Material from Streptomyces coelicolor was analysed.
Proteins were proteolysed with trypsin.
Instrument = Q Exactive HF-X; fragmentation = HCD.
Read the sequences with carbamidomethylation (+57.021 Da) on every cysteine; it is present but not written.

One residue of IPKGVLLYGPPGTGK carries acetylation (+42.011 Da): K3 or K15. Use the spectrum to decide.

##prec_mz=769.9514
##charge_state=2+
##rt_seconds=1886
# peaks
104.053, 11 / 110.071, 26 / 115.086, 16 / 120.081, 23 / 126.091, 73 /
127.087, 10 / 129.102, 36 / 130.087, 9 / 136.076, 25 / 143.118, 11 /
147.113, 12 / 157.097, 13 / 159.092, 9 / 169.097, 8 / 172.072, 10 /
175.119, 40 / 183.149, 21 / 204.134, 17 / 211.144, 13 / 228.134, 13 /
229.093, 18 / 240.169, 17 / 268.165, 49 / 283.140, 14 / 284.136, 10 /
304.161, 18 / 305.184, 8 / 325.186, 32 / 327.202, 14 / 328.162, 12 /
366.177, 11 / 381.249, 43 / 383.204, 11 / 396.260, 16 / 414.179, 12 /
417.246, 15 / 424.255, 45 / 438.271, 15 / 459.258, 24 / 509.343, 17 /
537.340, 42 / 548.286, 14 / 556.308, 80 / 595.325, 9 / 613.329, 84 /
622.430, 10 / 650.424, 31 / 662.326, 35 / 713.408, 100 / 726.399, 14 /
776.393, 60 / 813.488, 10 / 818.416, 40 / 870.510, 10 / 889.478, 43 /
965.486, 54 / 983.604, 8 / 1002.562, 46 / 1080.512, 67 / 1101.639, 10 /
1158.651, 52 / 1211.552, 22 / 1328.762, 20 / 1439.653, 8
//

Looking at y6 at 556.308, y7 at 613.329 and y8 at 776.393, the match is with K3, not with K15. K3 bears the modification, and the peptide is IPK[+42.0106]GVLLYGPPGTGK.

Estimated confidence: 0.99
Fragment matches: 126.091 immonium K(ac)-17 | 129.102 y1-18 | 130.087 y1-17 | 136.076 immonium Y | 143.118 immonium K(ac) | 147.113 y1 | 157.097 internal-GV | 183.149 a2 | 204.134 y2 | 211.144 b2 | 228.134 internal-K[+42.0106]G | 240.169 internal-PK[+42.0106]-28 | 268.165 internal-PK[+42.0106] | 305.184 y3 | 325.186 internal-PK[+42.0106]G | 327.202 internal-K[+42.0106]GV | 381.249 b3 | 424.255 internal-PK[+42.0106]GV | 438.271 b4 | 459.258 y5 | 509.343 a5 | 537.340 b5 | 556.308 y6 | 595.325 y7-18 | 613.329 y7 | 622.430 a6 | 650.424 b6 | 713.408 y14^2 | 776.393 y8 | 889.478 y9 | 1002.562 y10 | 1101.639 y11 | 1158.651 y12 | 1328.762 y13